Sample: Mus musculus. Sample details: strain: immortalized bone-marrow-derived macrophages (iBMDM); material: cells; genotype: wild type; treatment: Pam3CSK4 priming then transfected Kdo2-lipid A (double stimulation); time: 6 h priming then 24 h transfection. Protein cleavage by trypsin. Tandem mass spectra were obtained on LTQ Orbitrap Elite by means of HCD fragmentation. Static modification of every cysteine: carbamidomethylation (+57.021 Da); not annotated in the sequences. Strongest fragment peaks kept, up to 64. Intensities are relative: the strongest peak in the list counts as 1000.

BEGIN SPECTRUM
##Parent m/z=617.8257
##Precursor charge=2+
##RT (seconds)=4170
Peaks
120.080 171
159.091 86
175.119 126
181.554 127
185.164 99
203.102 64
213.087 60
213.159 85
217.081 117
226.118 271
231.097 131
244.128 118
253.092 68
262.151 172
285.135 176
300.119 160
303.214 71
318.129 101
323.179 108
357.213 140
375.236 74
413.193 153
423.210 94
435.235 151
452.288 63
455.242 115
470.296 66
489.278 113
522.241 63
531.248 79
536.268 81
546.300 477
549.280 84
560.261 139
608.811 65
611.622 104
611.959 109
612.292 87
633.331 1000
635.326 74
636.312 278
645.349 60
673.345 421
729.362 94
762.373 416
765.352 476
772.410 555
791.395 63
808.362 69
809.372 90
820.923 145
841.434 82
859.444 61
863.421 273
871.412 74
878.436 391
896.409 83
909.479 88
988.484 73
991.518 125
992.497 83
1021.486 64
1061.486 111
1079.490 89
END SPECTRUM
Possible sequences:
- GSVLLESNPYR, probability 99%
Molecular formula: C54H87N15O18
Theoretical neutral mass: 1233.6354 Da
Precursor error: +1.2 ppm
Cleavages seen: 7 of 10
Neutral mass: 1233.637 Da
Matched peaks: y1 (175.119), b3-18 (226.118), b3 (244.128), b4 (357.213), y3 (435.235), b5-18 (452.288), b5 (470.296), y4 (549.280), y5 (636.312), y6 (765.352), y7 (878.436), y8 (991.518)